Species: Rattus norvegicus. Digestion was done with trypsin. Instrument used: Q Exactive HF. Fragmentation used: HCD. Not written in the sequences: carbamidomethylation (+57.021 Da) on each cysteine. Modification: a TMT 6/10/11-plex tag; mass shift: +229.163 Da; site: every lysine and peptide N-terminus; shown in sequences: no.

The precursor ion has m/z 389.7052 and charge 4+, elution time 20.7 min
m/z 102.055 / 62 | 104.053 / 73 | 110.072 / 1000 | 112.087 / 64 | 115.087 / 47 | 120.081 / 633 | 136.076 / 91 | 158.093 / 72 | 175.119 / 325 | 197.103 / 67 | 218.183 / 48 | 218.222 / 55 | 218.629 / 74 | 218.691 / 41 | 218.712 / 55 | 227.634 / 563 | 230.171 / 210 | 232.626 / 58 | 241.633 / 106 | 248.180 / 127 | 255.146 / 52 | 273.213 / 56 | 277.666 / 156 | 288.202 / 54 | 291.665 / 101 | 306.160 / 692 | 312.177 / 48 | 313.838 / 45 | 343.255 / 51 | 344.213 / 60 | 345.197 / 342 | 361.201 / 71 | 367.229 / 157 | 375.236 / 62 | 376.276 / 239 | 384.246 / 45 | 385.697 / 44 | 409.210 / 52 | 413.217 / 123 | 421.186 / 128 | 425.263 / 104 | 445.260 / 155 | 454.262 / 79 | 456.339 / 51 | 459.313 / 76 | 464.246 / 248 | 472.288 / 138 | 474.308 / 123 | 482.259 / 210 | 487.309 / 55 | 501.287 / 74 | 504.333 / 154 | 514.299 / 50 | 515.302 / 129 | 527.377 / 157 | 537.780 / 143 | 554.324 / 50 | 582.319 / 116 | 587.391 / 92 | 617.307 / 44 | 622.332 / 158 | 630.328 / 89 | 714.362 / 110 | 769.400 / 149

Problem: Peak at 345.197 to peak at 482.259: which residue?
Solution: It works out to 137.062, which fits histidine (H) (residue mass 137.059).

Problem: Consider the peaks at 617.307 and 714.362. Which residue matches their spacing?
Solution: The separation is 97.055, consistent with proline (P) at residue mass 97.053.

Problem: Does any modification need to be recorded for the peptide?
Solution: None.

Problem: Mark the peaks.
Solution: y1 +R (175.12), y2 +M (306.16), y3 +D (421.19), y5 +PV (617.31), y6 +P (714.36), y8^2 +GR (464.25), y9^2 +F (537.78), b1 +D (345.20), b2 +H (482.26), b2^2 (241.63), b6^3 (313.84), y1-17 (158.09), b2-18^2 (232.63), b5-17^2 (413.22), a2 (454.26), internal FGR (361.20), internal PPVD (409.21), imm(M) (104.05), imm(H) (110.07), imm(R-17) (112.09), imm(F) (120.08), intact tag (230.17)

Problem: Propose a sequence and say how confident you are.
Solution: DHFGRPPVDMR
Est. probability: 0.99